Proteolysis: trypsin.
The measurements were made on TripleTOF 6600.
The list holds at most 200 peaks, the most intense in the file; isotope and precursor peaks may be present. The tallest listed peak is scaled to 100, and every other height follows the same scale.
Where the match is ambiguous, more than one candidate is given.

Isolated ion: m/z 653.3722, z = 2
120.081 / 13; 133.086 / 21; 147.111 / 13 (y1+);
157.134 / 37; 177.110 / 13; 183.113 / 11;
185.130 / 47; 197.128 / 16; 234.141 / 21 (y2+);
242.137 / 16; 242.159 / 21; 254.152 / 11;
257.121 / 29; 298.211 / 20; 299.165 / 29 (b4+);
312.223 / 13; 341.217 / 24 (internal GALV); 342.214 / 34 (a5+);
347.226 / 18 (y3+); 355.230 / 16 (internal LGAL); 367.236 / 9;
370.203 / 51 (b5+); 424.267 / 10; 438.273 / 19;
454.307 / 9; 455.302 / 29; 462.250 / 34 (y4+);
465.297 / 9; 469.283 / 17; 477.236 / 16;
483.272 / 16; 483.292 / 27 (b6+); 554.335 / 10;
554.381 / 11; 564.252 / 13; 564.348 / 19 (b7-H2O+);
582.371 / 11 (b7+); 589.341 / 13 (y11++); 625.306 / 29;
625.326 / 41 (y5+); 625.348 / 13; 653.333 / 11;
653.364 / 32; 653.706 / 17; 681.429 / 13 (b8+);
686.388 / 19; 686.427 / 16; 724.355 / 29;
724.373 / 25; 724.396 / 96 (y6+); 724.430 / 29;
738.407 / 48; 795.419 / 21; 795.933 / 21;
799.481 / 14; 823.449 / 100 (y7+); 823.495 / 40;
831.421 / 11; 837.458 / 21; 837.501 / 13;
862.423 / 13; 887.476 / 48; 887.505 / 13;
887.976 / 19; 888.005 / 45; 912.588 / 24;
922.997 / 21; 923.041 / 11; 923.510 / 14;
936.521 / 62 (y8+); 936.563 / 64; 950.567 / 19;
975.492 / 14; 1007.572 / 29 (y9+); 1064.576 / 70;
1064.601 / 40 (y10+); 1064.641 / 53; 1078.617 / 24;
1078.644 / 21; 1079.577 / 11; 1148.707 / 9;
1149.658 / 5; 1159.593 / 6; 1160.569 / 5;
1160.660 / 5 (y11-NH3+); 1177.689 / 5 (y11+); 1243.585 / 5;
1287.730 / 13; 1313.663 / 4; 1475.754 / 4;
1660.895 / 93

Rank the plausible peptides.
GALGALVVYDISK (99%)